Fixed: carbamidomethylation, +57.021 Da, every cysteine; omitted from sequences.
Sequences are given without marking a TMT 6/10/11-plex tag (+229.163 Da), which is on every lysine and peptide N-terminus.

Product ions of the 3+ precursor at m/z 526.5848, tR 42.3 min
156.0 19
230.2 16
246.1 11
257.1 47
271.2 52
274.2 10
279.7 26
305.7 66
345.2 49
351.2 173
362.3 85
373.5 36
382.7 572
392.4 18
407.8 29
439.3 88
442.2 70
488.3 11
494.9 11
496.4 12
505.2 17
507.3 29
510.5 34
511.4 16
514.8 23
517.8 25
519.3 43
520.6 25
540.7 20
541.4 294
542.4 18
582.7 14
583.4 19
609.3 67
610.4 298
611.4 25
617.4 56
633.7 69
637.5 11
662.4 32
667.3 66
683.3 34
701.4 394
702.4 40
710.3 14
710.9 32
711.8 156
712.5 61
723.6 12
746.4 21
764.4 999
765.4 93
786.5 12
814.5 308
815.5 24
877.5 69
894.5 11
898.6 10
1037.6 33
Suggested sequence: DPVCLPCDHVH
How sure: 0.99
Not ruled out: n/a
Mods: only the fixed ones | Precursor mass error: -0.2 ppm | Intensity explained: 74% | Species: Homo sapiens | Order not shown by the fragments: D8-H9
Fragment matches: y4 (507.3), y5 (667.3), y6 (764.4), y6++ (382.7), y7 (877.5), y7++ (439.3), y8 (1037.6), y8++ (519.3), y10++ (617.4), b1 (345.2), b2 (442.2), b3 (541.4), b4 (701.4), b4++ (351.2), b5 (814.5), b5++ (407.8), b9++ (662.4), b10++ (711.8), b3 iso1 (542.4), b4 iso1 (702.4), y6 iso1 (765.4), b5 iso1 (815.5)

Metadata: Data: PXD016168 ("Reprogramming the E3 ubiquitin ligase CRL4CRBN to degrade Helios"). Sampled organism(s): Homo sapiens. The peptides result from digestion with trypsin. These are CID spectra acquired on Orbitrap Fusion Lumos. MS2 resolution: low (0.5 m/z tolerance).